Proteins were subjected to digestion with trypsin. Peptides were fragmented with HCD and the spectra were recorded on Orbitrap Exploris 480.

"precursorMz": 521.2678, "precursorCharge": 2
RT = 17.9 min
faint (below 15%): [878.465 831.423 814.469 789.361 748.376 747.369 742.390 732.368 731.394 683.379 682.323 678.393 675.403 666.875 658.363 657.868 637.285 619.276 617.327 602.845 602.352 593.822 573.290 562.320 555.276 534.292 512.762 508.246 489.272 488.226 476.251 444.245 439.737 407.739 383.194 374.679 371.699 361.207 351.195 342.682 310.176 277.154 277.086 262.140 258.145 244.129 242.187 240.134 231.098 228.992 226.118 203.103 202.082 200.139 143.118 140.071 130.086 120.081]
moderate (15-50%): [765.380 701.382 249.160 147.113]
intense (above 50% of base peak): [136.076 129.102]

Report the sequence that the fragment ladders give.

The precursor at m/z 521.2678, charge 2+, has a neutral mass of 1040.521 Da.

The y series goes from the C-terminus, and its starting value is water plus a proton (19.018):
y1 147.113: +128.095 = K
y2 262.140: +115.027 = D
y3 361.207: +99.067 = V
y4 508.246: +147.039 = M(+15.99)
y5 637.285: +129.039 = E
y6 765.380: +128.095 = K
y7 878.465: +113.085 = L/I
Subtract the last y ion from the whole peptide (MH+): 163.06 = Y

b ladder, read from the N-terminal end, beginning with a proton (1.007):
b2 277.154: +276.147 = a gap that fits L/I + Y (order open)
b4 534.292: +257.138 = a gap that fits E + K, or R + T (order open)

The peptide that matches is YLKEM[Oxidation]VDK, with a calculated mass of 1040.521 Da. Note that the steps do not separate L from I.

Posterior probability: 99%
Assigned peaks:
y1-H2O	129.10
y1-NH3	130.09
imm(Y)	136.08
y1	147.11
internal KE-H2O	240.13
internal LK	242.19
y2-H2O	244.13
a2	249.16
internal KE	258.15
y2	262.14
internal EM[Oxidation]	277.09
b2	277.15
y6-CH4SO^2+	351.20
y3	361.21
y6-NH3^2+	374.68
y6^2+	383.19
y7-CH4SO^2+	407.74
y7^2+	439.74
y4-CH4SO	444.25
y4	508.25
b4	534.29
y5-CH4SO	573.29
b5-CH4SO	617.33
y5-H2O	619.28
y5	637.29
y6-CH4SO	701.38
y6-H2O	747.37
y6	765.38
y7-CH4SO	814.47
b7-CH4SO	831.42
y7	878.47